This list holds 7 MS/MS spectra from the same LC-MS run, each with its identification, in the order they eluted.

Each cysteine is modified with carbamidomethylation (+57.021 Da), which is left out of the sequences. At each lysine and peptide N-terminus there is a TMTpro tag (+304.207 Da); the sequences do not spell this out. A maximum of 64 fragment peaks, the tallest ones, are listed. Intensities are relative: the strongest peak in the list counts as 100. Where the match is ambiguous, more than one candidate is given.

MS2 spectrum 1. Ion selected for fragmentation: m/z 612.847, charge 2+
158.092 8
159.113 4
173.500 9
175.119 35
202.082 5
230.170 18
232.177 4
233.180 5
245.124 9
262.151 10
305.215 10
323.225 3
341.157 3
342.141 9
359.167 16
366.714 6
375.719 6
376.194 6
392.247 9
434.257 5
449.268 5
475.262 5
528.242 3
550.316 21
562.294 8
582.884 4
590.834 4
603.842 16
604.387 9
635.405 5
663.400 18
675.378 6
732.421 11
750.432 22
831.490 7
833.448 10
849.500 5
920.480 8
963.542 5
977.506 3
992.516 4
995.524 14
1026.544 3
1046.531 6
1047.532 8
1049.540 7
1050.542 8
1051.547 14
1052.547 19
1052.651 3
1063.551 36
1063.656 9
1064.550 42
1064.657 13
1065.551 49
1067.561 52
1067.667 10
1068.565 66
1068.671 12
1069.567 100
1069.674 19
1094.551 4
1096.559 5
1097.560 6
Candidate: SGTISVNSR (prob. 99%)
Share of listed intensity explained: 29%
Order not shown by the fragments: none
Fragment matches: 158.092: y1-NH3, 175.119: y1, 245.124: y2-NH3, 262.151: y2, 305.215: tag ion, 359.167: y3-NH3, 376.194: y3, 392.247: b1, 449.268: b2, 475.262: y4, 550.316: b3, 562.294: y5, 603.842: parent-H2O^2, 635.405: a4, 663.400: b4, 675.378: y6, 732.421: b5-H2O, 750.432: b5, 831.490: b6-H2O, 833.448: y8, 849.500: b6, 963.542: b7

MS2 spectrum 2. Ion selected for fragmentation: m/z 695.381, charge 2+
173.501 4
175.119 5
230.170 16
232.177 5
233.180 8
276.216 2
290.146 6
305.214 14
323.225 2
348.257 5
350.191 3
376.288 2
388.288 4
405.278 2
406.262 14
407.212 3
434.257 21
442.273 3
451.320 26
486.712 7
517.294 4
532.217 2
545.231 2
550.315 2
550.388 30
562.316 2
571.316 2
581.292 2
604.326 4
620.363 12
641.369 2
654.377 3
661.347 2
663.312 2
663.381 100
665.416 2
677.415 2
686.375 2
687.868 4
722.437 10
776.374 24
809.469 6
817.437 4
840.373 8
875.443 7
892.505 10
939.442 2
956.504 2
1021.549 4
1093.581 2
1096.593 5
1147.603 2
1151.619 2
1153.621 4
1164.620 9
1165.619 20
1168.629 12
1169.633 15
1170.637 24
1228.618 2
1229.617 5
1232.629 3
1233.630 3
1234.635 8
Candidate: EM(ox)SGDVK (prob. 99%)
Share of listed intensity explained: 55%
Order not shown by the fragments: none
Fragment matches: 305.214: tag ion, 406.262: a1, 434.257: b1, 451.320: y1, 517.294: b2-CH4SO, 550.388: y2, 581.292: b2, 604.326: b3-CH4SO, 661.347: b4-CH4SO, 663.381: parent-CH4SO^2, 665.416: y3, 686.375: parent-H2O^2, 722.437: y4, 776.374: b5-CH4SO, 809.469: y5, 840.373: b5, 875.443: b6-CH4SO, 892.505: y6-CH4SO, 939.442: b6, 956.504: y6

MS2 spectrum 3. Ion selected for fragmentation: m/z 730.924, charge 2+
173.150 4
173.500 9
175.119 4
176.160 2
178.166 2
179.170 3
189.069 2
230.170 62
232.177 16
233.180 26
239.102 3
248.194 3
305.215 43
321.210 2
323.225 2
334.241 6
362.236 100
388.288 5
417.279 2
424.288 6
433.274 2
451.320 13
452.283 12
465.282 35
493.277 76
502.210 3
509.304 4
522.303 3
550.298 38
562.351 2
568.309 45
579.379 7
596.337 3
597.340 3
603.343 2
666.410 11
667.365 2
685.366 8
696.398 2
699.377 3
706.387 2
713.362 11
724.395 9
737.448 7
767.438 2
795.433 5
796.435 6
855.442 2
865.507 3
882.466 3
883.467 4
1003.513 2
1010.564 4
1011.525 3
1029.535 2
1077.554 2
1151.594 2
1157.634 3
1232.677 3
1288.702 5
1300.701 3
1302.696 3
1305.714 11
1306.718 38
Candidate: FGSQASQK (prob. 90%)
Share of listed intensity explained: 19%
Order not shown by the fragments: none
Fragment matches: 305.215: tag ion, 424.288: a1, 451.320: y1, 452.283: b1, 509.304: b2, 562.351: y2-NH3, 579.379: y2, 596.337: b3, 666.410: y3, 696.398: a4, 706.387: b4-H2O, 724.395: b4, 737.448: y4, 767.438: a5, 795.433: b5, 865.507: y5, 882.466: b6

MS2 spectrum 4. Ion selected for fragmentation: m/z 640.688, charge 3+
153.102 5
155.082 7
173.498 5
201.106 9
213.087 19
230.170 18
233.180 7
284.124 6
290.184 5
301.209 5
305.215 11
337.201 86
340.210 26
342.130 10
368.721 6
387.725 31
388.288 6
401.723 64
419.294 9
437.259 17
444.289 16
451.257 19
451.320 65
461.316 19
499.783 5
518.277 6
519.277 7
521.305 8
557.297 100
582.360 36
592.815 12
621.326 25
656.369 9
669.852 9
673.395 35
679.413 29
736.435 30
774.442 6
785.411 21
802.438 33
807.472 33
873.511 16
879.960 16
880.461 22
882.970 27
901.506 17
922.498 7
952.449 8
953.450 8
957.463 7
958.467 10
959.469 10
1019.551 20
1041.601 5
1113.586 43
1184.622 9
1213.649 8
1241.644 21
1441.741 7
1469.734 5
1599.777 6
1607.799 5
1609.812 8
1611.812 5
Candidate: RPDEVPDAGPMK (prob. 99%)
Share of listed intensity explained: 75%
Order not shown by the fragments: P2-D3
Fragment matches: 155.082: GP internal, 213.087: PD internal, 284.124: PDA internal, 305.215: tag ion, 337.201: b3^2, 340.210: y3^2, 342.130: PDE internal, 368.721: y4^2, 401.723: b4^2, 451.257: b5^2, 451.320: y1, 461.316: b1, 499.783: b6^2, 557.297: b7^2, 582.360: y2, 592.815: b8^2, 621.326: b9^2, 656.369: b3-NH3, 669.852: b10^2, 673.395: b3, 679.413: y3, 736.435: y4, 774.442: a4, 785.411: b4-NH3, 802.438: b4, 807.472: y5, 873.511: a5, 901.506: b5, 922.498: y6, 1019.551: y7, 1113.586: b7, 1184.622: b8, 1213.649: a9, 1241.644: b9, 1441.741: y11-H2O, 1469.734: b11

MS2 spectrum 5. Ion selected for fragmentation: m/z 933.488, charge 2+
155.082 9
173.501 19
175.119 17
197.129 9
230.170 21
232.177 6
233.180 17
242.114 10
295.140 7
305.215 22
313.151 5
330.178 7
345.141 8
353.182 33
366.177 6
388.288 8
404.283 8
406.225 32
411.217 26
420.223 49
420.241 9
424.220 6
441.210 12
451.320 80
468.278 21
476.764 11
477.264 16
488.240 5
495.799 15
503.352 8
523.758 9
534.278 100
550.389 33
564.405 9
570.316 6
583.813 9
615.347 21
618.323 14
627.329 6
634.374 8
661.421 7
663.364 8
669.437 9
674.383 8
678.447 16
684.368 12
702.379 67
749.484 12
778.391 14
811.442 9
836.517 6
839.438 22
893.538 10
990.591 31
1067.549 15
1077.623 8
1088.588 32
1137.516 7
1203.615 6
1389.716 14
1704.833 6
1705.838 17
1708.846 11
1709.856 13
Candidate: GDSVDQCALIQSIR (prob. 90%)
Share of listed intensity explained: 13%
Order not shown by the fragments: G1-D2, S3-V4, Q6-A8, L9-I13
Fragment matches: 175.119: y1, 305.215: tag ion, 477.264: b2, 663.364: b4, 778.391: b5, 1088.588: y9, 1137.516: b8, 1203.615: y10, 1389.716: y12

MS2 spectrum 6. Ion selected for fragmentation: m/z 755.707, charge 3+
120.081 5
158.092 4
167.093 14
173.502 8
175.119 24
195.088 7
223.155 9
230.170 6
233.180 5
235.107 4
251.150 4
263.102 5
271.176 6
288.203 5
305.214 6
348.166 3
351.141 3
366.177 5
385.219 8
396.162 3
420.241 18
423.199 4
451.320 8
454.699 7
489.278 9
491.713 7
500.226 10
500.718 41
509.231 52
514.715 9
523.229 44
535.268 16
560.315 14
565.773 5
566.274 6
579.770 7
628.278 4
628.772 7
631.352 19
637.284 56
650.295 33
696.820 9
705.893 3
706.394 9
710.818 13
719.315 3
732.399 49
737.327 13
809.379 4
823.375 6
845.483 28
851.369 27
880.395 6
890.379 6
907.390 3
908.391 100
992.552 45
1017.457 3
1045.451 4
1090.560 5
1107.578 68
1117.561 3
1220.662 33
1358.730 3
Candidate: DDDSNGHIDFITAASNLR (prob. 99%)
Share of listed intensity explained: 79%
Order not shown by the fragments: S15-N16
Fragment matches: 120.081: Imm-F, 158.092: y1-NH3, 167.093: GH-CO internal, 175.119: y1, 195.088: GH internal, 223.155: HI-CO internal, 235.107: DF-CO internal, 251.150: HI internal, 263.102: DF internal, 271.176: y2-NH3, 288.203: y2, 305.214: tag ion, 366.177: HID internal, 385.219: y3-NH3, 396.162: SNGH internal, 420.241: b1, 423.199: GHID internal, 489.278: y4, 514.715: b7-NH3^2, 523.229: b7^2, 535.268: b2, 560.315: y5, 579.770: b8^2, 628.278: b9-H2O^2, 628.772: b9-NH3^2, 631.352: y6, 637.284: b9^2, 650.295: b3, 710.818: b10^2, 719.315: b4-H2O, 732.399: y7, 737.327: b4, 823.375: a5, 845.483: y8, 851.369: b5, 880.395: a6, 890.379: b6-H2O, 908.391: b6, 992.552: y9, 1017.457: a7, 1045.451: b7, 1090.560: y10-NH3, 1107.578: y10, 1220.662: y11

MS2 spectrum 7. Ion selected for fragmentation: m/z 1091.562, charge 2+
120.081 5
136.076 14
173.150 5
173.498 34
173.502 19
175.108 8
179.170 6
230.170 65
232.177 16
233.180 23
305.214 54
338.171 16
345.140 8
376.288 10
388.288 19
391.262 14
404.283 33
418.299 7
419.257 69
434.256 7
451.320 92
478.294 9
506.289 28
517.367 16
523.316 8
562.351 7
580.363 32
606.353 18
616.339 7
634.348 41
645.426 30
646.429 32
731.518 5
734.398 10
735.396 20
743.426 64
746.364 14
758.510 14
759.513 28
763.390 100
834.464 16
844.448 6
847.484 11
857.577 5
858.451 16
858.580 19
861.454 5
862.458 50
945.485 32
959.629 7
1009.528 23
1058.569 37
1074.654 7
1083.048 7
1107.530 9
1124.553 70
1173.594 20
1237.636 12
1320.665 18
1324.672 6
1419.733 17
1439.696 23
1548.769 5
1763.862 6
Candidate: NSQEVFDLSDYEK (prob. 99%)
Share of listed intensity explained: 68%
Order not shown by the fragments: none
Fragment matches: 120.081: Imm-F, 136.076: Imm-Y, 305.214: tag ion, 345.140: SQE internal, 391.262: a1, 419.257: b1, 451.320: y1, 478.294: a2, 506.289: b2, 562.351: y2-H2O, 580.363: y2, 606.353: a3, 616.339: b3-H2O, 634.348: b3, 735.396: a4, 743.426: y3, 746.364: b4-NH3, 763.390: b4, 834.464: a5, 844.448: b5-H2O, 858.451: y4, 862.458: b5, 945.485: y5, 1009.528: b6, 1058.569: y6, 1083.048: parent-NH3^2, 1107.530: b7-NH3, 1124.553: b7, 1173.594: y7, 1237.636: b8, 1320.665: y8, 1324.672: b9, 1419.733: y9, 1439.696: b10, 1548.769: y10, 1763.862: y12

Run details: In terms of species, the sample is from Rattus norvegicus. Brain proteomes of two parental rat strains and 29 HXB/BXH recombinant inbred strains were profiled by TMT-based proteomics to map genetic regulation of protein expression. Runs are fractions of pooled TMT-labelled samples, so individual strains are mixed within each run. The peptides come from proteins digested with trypsin. Spectra from Orbitrap Fusion, fragmentation method HCD.